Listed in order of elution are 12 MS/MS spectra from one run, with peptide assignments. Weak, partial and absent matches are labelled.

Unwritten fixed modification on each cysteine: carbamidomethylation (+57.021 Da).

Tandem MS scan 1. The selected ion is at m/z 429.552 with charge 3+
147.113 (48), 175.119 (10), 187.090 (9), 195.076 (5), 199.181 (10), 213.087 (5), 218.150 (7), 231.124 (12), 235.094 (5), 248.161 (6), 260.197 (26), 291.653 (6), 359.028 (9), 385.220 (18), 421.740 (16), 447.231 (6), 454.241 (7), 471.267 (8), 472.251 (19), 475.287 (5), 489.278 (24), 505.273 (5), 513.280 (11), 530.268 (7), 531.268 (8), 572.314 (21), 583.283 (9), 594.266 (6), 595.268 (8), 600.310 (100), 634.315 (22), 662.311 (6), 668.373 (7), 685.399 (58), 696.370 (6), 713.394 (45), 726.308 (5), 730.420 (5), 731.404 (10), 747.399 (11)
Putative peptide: AKHPM[+15.9949]DTEITK
Est. probability: 60%
Peak identities:
m/z 147.113: y1 +K
m/z 248.161: y2 +T

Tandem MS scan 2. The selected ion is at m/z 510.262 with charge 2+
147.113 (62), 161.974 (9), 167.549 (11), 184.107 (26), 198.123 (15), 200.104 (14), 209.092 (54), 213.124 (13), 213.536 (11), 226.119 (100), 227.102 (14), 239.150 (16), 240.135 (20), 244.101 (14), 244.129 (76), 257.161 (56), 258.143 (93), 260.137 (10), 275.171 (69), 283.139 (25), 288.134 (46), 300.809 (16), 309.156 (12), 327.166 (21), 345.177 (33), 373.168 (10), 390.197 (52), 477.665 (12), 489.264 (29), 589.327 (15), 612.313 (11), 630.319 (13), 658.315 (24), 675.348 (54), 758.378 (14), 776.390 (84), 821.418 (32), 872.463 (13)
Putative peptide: DKTWVDQK
Est. probability: 99%
PTMs: none; Share of listed intensity explained: 73%
Peak identities:
m/z 147.113: y1 +K
m/z 275.171: y2 +Q
m/z 390.197: y3 +D
m/z 489.264: y4 +V
m/z 675.348: y5 +W
m/z 776.390: y6 +T
m/z 244.129: b2 +DK
m/z 345.177: b3 +T
m/z 630.319: b5 +WV
m/z 257.161: y2-H2O
m/z 258.143: y2-NH3
m/z 373.168: y3-NH3
m/z 658.315: y5-NH3
m/z 758.378: y6-H2O
m/z 226.119: b2-H2O
m/z 227.102: b2-NH3
m/z 327.166: b3-H2O
m/z 612.313: b5-H2O
m/z 260.137: int(TW-CO)
m/z 288.134: int(TW)

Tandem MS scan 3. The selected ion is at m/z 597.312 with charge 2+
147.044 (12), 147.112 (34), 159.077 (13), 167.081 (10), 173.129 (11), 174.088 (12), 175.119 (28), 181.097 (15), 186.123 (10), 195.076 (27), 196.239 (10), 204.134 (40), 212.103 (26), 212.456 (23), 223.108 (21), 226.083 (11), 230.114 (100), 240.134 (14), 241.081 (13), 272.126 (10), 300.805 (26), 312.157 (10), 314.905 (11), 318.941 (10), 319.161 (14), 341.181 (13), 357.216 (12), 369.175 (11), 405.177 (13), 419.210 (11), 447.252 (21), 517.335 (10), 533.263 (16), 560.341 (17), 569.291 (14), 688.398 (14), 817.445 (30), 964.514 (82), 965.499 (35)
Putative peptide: TQFEQLKDGK
Est. probability: 99%
PTMs: none; Share of listed intensity explained: 51%
Peak identities:
m/z 147.112: y1 +K
m/z 204.134: y2 +G
m/z 319.161: y3 +D
m/z 447.252: y4 +K
m/z 560.341: y5 +L
m/z 688.398: y6 +Q
m/z 817.445: y7 +E
m/z 964.514: y8 +F
m/z 230.114: b2 +TQ
m/z 186.123: y2-H2O
m/z 212.103: b2-H2O
m/z 357.216: int(LKD)
m/z 405.177: int(QFE)

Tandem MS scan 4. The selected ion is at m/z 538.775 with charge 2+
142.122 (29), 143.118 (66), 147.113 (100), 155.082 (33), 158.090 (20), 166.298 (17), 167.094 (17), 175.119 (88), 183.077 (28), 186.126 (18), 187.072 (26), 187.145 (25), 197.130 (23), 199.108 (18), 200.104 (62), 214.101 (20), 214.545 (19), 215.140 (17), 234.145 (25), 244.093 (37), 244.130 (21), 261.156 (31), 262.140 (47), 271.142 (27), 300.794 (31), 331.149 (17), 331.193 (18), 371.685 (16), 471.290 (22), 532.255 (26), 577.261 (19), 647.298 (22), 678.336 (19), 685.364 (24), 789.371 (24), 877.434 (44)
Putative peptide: AQAQAMELSK
Est. probability: 98%
PTMs: none; Share of listed intensity explained: 30%
Peak identities:
m/z 147.113: y1 +K
m/z 234.145: y2 +S
m/z 678.336: y6
m/z 877.434: y8 +AQ
m/z 200.104: b2 +AQ
m/z 271.142: b3 +A
m/z 789.371: y7-NH3
m/z 183.077: b2-NH3

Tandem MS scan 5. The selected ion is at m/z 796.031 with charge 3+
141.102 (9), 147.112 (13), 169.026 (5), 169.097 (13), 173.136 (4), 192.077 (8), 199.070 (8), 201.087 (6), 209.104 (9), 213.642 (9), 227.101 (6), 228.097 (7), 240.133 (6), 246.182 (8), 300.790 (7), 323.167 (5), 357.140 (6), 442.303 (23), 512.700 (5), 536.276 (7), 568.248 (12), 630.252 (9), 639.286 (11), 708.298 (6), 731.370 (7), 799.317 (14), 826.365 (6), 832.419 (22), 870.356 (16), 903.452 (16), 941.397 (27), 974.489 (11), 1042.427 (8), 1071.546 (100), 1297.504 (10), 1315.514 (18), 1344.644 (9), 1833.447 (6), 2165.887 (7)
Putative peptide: AHSSGGAACAATGSEPAATCEPVVK
Est. probability: 99%
PTMs: only the fixed ones; Share of listed intensity explained: 80%
Peak identities:
m/z 147.112: y1 +K
m/z 246.182: y2 +V
m/z 442.303: y4 +PV
m/z 731.370: y6 +CE
m/z 832.419: y7 +T
m/z 903.452: y8 +A
m/z 974.489: y9 +A
m/z 1071.546: y10 +P
m/z 536.276: y10++
m/z 1344.644: y13 +GSE
m/z 209.104: b2 +AH
m/z 568.248: b7
m/z 639.286: b8 +A
m/z 799.317: b9 +C
m/z 870.356: b10 +A
m/z 941.397: b11 +A
m/z 1042.427: b12 +T
m/z 1315.514: b15 +GSE
m/z 1297.504: b15-H2O
m/z 141.102: int(PA-CO)
m/z 169.097: int(PA)
m/z 227.101: int(EP)
m/z 240.133: int(PAA)
m/z 630.252: int(PAATCE)

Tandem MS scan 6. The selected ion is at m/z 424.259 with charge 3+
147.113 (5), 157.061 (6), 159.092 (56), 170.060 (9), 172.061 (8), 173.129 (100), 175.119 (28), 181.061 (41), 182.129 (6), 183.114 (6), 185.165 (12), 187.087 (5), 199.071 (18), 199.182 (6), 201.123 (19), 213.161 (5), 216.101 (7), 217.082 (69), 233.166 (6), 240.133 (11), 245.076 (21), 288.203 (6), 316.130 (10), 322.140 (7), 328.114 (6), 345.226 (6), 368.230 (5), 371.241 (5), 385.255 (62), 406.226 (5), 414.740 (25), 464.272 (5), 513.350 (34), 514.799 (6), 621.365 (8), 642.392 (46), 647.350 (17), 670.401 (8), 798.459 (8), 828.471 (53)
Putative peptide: VLLFQNGKPVR
Est. probability: 90%
PTMs: none; Share of listed intensity explained: 9%
Peak identities:
m/z 175.119: y1 +R
m/z 371.241: y3 +PV
m/z 670.401: y6 +NGK
m/z 798.459: y7 +Q
m/z 213.161: b2 +VL
m/z 185.165: a2
Further peaks fit a co-eluting peptide: DETVWEKPLR/3 at m/z 424.89, with b2 245.076, y2 288.203, y3 385.255, y4 513.350, y5 642.392, y6 828.471

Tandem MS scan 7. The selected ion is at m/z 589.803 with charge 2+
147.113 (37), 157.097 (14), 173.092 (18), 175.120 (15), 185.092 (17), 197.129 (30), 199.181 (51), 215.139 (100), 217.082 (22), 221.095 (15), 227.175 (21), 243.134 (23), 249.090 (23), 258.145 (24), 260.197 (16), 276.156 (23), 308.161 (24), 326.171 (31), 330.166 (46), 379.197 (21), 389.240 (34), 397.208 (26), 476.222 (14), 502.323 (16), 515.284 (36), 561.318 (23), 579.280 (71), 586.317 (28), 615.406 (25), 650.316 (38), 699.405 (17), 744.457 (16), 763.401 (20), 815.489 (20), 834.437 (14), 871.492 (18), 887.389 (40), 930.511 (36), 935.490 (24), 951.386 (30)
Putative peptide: M[+15.9949]TDAELIIEK
Est. probability: 99%
PTMs: oxidation on M1; Share of listed intensity explained: 26%
Peak identities:
m/z 147.113: y1 +K
m/z 276.156: y2 +E
m/z 389.240: y3 +I
m/z 502.323: y4 +I
m/z 615.406: y5 +L
m/z 744.457: y6 +E
m/z 815.489: y7 +A
m/z 930.511: y8 +D
m/z 249.090: b2 +M[+15.9949]T
m/z 258.145: y2-H2O
m/z 185.092: b2-CH4SO
m/z 221.095: a2
Further peaks fit a co-eluting peptide: EITALAPSTM[+15.9949]K/2 at m/z 589.31, with b2 243.134, y5 579.280, y6 650.316, y7 763.401, y8 834.437, y9 935.490

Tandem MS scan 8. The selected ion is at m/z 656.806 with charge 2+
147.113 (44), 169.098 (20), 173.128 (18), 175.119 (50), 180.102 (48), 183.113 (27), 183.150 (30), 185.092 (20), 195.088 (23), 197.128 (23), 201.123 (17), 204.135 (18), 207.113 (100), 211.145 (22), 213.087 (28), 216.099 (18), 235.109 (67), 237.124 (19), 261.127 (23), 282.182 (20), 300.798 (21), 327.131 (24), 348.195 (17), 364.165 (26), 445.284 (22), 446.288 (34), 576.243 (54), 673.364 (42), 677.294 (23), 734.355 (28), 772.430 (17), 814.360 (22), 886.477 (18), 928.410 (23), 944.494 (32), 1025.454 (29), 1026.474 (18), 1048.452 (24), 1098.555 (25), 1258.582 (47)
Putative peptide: LSSPDDEFFQK
Est. probability: 90%
PTMs: none; Share of listed intensity explained: 13%
Peak identities:
m/z 147.113: y1 +K
m/z 928.410: y7
m/z 1025.454: y8 +P
m/z 201.123: b2 +LS
m/z 183.113: b2-H2O
m/z 173.128: a2
Further peaks fit a co-eluting peptide: AYLM[+15.9949]SQPLAYHTPDCGK/3 at m/z 656.64, with y2 204.135, b2 235.109, y3 364.165, y5 576.243, y6 677.294, y9 1048.452, y11 1258.582

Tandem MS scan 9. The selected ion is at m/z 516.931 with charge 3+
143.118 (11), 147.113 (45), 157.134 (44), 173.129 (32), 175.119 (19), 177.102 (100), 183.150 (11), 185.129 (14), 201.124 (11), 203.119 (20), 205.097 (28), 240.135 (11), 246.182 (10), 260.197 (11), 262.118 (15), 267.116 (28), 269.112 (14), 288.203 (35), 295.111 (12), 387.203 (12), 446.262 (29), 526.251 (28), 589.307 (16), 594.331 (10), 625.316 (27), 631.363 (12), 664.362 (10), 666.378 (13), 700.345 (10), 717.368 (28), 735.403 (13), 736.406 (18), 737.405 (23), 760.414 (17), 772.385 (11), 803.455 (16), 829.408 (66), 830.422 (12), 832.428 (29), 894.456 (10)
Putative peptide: EKFPDATEEELLK
Est. probability: 90%
PTMs: none; Share of listed intensity explained: 12%
Peak identities:
m/z 147.113: y1 +K
m/z 260.197: y2 +L
m/z 631.363: y5 +EEL
m/z 760.414: y6 +E
m/z 240.135: b2-H2O
m/z 387.203: b3-H2O

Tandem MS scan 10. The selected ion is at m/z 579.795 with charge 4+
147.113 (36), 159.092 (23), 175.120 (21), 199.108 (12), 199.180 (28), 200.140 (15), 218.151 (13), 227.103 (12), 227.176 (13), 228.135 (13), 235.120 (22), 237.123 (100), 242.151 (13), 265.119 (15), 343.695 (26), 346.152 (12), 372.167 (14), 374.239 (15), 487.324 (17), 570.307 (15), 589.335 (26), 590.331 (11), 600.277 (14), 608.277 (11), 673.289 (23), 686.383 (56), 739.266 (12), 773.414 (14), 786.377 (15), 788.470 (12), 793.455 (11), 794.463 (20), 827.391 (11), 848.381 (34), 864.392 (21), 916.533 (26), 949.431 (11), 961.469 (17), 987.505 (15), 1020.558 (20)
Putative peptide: LLALGHHTPFMHLGMAHNYR
Est. probability: 60%
Peak identities:
m/z 175.120: y1 +R
m/z 848.381: y7
m/z 961.469: y8 +L
m/z 227.176: b2 +LL
m/z 199.180: a2
Further peaks fit a co-eluting peptide: TYFSHIDVSPGSAQVK/3 at m/z 579.29, with y1 147.113, b2 265.119, y3 374.239, y7 686.383, y8 773.414, b7 864.392, y10 987.505

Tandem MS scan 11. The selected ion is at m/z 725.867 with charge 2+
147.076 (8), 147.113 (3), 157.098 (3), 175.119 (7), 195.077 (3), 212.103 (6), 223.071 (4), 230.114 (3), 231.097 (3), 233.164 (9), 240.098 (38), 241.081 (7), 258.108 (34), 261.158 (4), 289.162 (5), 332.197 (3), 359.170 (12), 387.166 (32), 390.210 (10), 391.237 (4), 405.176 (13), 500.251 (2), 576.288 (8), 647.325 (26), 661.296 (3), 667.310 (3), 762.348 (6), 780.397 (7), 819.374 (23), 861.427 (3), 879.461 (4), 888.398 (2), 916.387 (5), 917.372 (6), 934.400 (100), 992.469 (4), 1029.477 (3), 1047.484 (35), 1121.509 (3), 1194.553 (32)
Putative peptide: VGEGTQVLEM[+15.9949]PFK
Est. probability: 90%
PTMs: oxidation on M10; Share of listed intensity explained: 5%
Peak identities:
m/z 147.113: y1 +K
m/z 391.237: y3 +PF
m/z 667.310: y5 +EM[+15.9949]
m/z 780.397: y6 +L
m/z 879.461: y7 +V
m/z 157.098: b2 +VG
Further peaks fit a co-eluting peptide: EQFLDGDAWTNR/2 at m/z 726.33, with y1 175.119, b2 258.108, y2 289.162, y3 390.210, b3 405.176, y4 576.288, y5 647.325, y7 819.374, y8 934.400, y9 1047.484, y10 1194.553

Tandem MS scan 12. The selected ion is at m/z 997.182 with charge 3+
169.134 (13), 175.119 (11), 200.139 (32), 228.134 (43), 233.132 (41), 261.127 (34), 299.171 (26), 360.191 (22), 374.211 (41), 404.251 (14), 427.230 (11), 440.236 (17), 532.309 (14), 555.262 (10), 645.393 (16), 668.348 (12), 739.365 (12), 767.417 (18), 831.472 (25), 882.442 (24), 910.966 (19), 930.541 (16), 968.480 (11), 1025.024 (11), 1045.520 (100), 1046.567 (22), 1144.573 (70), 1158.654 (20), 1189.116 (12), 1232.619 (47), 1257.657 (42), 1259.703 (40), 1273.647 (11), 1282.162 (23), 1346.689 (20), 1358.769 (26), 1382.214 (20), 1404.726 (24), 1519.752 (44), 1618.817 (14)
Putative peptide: M[+15.9949]LLADQGQSWKEEVVTIDVWLQGSLK
Est. probability: 90%
PTMs: oxidation on M1; Share of listed intensity explained: 30%
Peak identities:
m/z 404.251: y4
m/z 532.309: y5 +Q
m/z 645.393: y6 +L
m/z 831.472: y7 +W
m/z 930.541: y8 +V
m/z 1158.654: y10 +ID
m/z 1259.703: y11 +T
m/z 1358.769: y12 +V
m/z 261.127: b2 +M[+15.9949]L
m/z 374.211: b3 +L
m/z 233.132: a2
m/z 299.171: int(LQG)

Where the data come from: In terms of species, the sample is from Rattus norvegicus. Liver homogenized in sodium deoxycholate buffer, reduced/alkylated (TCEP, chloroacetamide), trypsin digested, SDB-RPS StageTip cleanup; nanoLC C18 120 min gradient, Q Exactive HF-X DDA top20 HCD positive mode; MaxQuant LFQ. Sample details: strain: Sprague-Dawley; material: liver; treatment: disulfiram; dose: 100 mg/kg body weight; medium: standard diet; time: 12 weeks. Proteins were subjected to digestion with trypsin. Ions fragmented via HCD.